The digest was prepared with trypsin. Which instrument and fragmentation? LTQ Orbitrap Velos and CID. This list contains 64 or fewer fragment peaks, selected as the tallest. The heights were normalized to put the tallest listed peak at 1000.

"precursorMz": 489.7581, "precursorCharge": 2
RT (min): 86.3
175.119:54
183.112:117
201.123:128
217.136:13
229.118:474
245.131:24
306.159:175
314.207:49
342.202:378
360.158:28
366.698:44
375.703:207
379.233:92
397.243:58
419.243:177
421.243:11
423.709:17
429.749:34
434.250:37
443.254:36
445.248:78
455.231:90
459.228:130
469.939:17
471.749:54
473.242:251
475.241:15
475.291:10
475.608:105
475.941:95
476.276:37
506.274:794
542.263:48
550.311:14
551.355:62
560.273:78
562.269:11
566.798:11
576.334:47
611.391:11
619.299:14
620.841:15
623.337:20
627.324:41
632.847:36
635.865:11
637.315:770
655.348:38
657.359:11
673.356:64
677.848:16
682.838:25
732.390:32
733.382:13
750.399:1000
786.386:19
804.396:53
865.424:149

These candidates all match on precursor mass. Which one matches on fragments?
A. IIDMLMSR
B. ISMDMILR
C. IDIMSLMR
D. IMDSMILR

C, namely IDIMSLMR. Looking at matched b and y ions, we get 7 for A, 4 for B, 14 for C and 5 for D.

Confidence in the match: 0.99
Ion assignments: y6 750.399; y4 506.274; y5 637.315; b2 229.118; b3 342.202; b4 473.242; y6(2+) 375.703; y3 419.243; y2 306.159; y7 865.424; a2 201.123; b4-H2O 455.231; b5 560.273; a4 445.248; b6 673.356; y1 175.119; b7 804.396; a3 314.207; b5-H2O 542.263; y6-H2O(2+) 366.698; b6-H2O 655.348; y6-H2O 732.390; internal DIM 360.158; internal IM 245.131; b7-H2O 786.386; y5-H2O 619.299; internal IM-CO 217.136